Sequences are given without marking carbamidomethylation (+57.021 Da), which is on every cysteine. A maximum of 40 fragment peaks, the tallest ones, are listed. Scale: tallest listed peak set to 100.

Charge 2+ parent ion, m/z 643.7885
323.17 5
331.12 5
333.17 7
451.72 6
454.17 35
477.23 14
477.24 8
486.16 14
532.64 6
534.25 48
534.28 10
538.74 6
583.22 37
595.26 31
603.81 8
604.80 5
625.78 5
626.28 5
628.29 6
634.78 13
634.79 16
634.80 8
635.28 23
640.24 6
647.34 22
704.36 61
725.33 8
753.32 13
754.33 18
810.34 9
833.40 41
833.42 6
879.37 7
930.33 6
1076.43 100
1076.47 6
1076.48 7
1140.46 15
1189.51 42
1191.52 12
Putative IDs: {"PLY[Phospho]EGLGSGGEK": "99%"}
Modifications: phosphorylation on Y3 | Formula: C53H84N13O22P | Intensity explained: 78% | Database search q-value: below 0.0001 | Protein match: Actin-related protein 10 (ACTR10, Q9NZ32) | Location: 2-13 | Measured neutral mass: 1285.562 Da | Stretches of unproven order: S8-G9, G10-E11
Peak annotations: 333.17 -> y3; 454.17 -> b3; 477.23 -> y5; 486.16 -> LY[Phospho]E internal; 534.25 -> y6; 583.22 -> b4; 595.26 -> y11++; 634.79 -> prec-H2O++; 635.28 -> prec-NH3++; 640.24 -> b5; 647.34 -> y7; 704.36 -> y8; 725.33 -> a6; 753.32 -> b6; 810.34 -> b7; 833.40 -> y9; 879.37 -> b8-H2O; 1076.43 -> y10; 1140.46 -> b11; 1189.51 -> y11

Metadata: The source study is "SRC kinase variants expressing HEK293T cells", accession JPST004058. Material from Homo sapiens was analysed. Recorded for this sample: strain: HEK293T; material: cell lysate; extract: TiO2 phosphopeptide enrichment. Protease: trypsin.